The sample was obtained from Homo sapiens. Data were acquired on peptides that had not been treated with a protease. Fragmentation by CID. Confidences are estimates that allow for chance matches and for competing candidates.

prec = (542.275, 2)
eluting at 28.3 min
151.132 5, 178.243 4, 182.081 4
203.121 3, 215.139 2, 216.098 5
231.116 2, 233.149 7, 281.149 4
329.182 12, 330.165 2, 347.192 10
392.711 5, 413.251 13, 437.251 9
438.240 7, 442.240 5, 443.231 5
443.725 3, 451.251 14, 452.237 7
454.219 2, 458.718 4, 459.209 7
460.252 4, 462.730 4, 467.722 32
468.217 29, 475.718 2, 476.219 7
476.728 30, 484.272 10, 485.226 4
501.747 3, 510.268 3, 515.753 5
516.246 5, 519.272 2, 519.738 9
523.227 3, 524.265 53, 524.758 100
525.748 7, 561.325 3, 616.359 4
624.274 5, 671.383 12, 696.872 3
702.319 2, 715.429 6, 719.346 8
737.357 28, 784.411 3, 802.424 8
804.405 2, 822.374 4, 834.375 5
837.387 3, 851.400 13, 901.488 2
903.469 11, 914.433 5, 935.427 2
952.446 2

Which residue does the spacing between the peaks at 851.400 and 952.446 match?
The peaks are 101.046 apart, matching threonine (T) with residue mass 101.048.

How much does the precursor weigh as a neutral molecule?
1082.535 Da, found by subtracting 1.00728 from the m/z and multiplying the difference by 2.

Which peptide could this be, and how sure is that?
1. QHQETINTL: 99%

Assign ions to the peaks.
[(215.139, "y2-H2O"), (233.149, "y2"), (329.182, "y3-H2O"), (330.165, "y3-NH3"), (347.192, "y3"), (467.722, "b8-H2O 2+"), (468.217, "b8-NH3 2+"), (476.728, "b8 2+"), (523.227, "b4"), (561.325, "y5"), (624.274, "b5"), (719.346, "b6-H2O"), (737.357, "b6"), (834.375, "b7-NH3"), (851.400, "b7"), (935.427, "b8-NH3"), (952.446, "b8")]

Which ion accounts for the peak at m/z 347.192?
The m/z 347.192 peak is y3, meaning the last 3 residues (NTL), charge 1+.

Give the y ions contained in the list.
y2, y3 and y5.